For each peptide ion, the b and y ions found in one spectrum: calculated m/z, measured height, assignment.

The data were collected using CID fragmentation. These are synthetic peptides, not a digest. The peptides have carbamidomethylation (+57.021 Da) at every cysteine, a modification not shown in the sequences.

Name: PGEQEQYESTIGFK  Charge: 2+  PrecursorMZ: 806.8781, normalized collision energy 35
284.124 20 b3
294.181 6 y2
351.203 38 y3
391.208 2 y7 2+
412.183 26 b4
464.287 18 y4
472.740 2 y8 2+
541.225 27 b5
565.334 16 y5
601.290 3 y10 2+
652.366 71 y6
665.320 1 y11 2+
669.284 25 b6
729.841 4 y12 2+
758.352 5 y13 2+
781.409 67 y7
832.347 11 b7
944.472 100 y8
961.390 34 b8
1048.422 7 b9
1072.531 61 y9
1149.469 8 b10
1201.573 52 y10
1262.554 7 b11
1319.575 9 b12
1329.632 21 y11
1458.675 5 y12
1466.643 6 b13
1515.696 12 y13

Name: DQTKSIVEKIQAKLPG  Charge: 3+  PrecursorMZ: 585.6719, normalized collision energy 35
173.092 9 y2
244.093 3 b2
286.176 4 y3
337.179 1 b6 2+
345.140 2 b3
363.729 4 y7 2+
414.271 3 y4
427.777 4 y8 2+
451.235 1 b8 2+
473.235 2 b4
485.308 7 y5
492.298 3 y9 2+
515.282 3 b9 2+
541.832 33 y10 2+
560.267 8 b5
571.824 10 b10 2+
598.374 2 y11 2+
613.367 6 y6
635.854 3 b11 2+
641.890 7 y12 2+
671.372 5 b12 2+
673.352 3 b6
705.938 5 y13 2+
726.451 9 y7
735.420 24 b13 2+
756.461 15 y14 2+
772.420 6 b7
791.962 100 b14 2+
901.463 5 b8
983.588 1 y9
1029.557 4 b9

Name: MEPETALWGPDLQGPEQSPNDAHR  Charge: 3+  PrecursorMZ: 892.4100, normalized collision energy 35
604.276 6 y11 2+
659.271 6 b6
724.847 6 y13 2+
772.355 9 b7
830.887 24 y15 2+
859.398 97 y16 2+
952.438 64 y17 2+
958.434 21 b8
1008.980 15 y18 2+
1015.455 6 b9
1044.498 18 y19 2+
1095.022 15 y20 2+
1208.070 100 y22 2+

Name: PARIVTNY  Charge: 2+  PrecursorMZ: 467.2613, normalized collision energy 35
169.097 2 b2
182.081 33 y1
269.179 5 b5 2+
296.124 29 y2
319.703 10 b6 2+
325.198 11 b3
376.724 62 b7 2+
397.172 35 y3
438.282 13 b4
496.240 4 y4
537.351 100 b5
609.324 5 y5
638.398 59 b6
752.441 69 b7
765.425 7 y6
836.462 5 y7

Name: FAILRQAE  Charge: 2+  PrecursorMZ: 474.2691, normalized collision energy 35
148.060 11 y1
219.113 62 b2
332.197 32 b3
347.156 5 y3
365.224 48 b6 2+
400.742 25 b7 2+
445.281 12 b4
503.257 47 y4
601.382 11 b5
616.341 86 y5
729.441 100 b6
800.478 40 b7

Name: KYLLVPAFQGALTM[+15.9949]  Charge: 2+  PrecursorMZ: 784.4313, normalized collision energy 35
267.101 3 y2
380.185 2 y3
405.250 2 b3
508.244 2 y5
518.334 7 b4
617.402 86 b5
636.302 4 y6
651.384 2 b12 2+
701.908 3 b13 2+
932.560 4 b8
951.460 100 y9
1050.529 9 y10
1060.619 4 b9
1163.613 2 y11
1188.678 3 b11
1301.762 8 b12
1402.809 3 b13

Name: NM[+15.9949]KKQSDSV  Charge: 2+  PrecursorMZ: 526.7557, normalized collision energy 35
205.118 5 y2
262.086 7 b2
390.181 3 b3
396.217 5 y7 2+
407.177 3 y4
424.700 22 b7 2+
468.216 29 b8 2+
469.734 14 y8 2+
518.276 100 b4
646.334 3 b5
663.331 10 y6
791.426 16 y7
848.393 3 b7

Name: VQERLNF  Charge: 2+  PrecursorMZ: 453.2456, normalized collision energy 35
166.086 17 y1
228.134 35 b2
280.129 9 y2
313.685 2 b5 2+
339.682 3 y5 2+
357.177 10 b3
370.706 57 b6 2+
393.213 4 y3
403.711 24 y6 2+
513.278 9 b4
549.314 12 y4
626.362 16 b5
678.357 100 y5
740.405 30 b6
806.416 6 y6

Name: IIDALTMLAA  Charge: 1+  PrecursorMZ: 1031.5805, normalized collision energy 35
526.324 1 b5
627.371 7 b6
758.412 29 b7
871.496 52 b8
942.533 100 b9

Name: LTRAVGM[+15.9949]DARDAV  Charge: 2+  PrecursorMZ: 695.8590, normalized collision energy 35
531.289 100 y5
544.287 4 b10 2+
601.801 38 b11 2+
637.320 4 b12 2+
646.315 23 y6
860.429 62 b8

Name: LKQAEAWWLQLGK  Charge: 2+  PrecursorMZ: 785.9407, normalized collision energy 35
242.186 17 b2
317.218 22 y3
370.245 25 b3
414.224 1 b7 2+
441.282 13 b4
445.277 22 y4
507.264 2 b8 2+
558.361 43 y5
570.325 31 b5
601.322 2 y10 2+
627.835 4 b10 2+
641.362 34 b6
665.351 8 y11 2+
684.377 4 b11 2+
712.888 4 b12 2+
729.399 53 y12 2+
744.440 88 y6
827.441 43 b7
930.520 89 y7
1001.557 95 y8
1013.520 31 b8
1126.604 38 b9
1130.599 57 y9
1201.636 84 y10
1254.663 28 b10
1329.695 100 y11
1367.747 26 b11
1424.769 7 b12

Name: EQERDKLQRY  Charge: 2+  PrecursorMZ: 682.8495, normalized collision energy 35
258.108 2 b2
338.182 5 y2
354.214 4 y5 2+
393.691 1 b6 2+
450.233 4 b7 2+
466.241 14 y3
489.778 47 y7 2+
543.252 9 b4
554.299 2 y8 2+
579.325 11 y4
592.313 100 b9 2+
618.328 52 y9 2+
658.279 57 b5
707.420 81 y5
822.447 12 y6
899.458 5 b7
1027.517 9 b8

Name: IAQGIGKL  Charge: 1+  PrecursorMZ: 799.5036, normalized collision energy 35
260.197 9 y2
313.187 17 b3
317.218 33 y3
370.208 61 b4
430.302 21 y4
483.293 100 b5
487.324 67 y5
540.314 39 b6
615.382 38 y6
668.409 93 b7
686.420 69 y7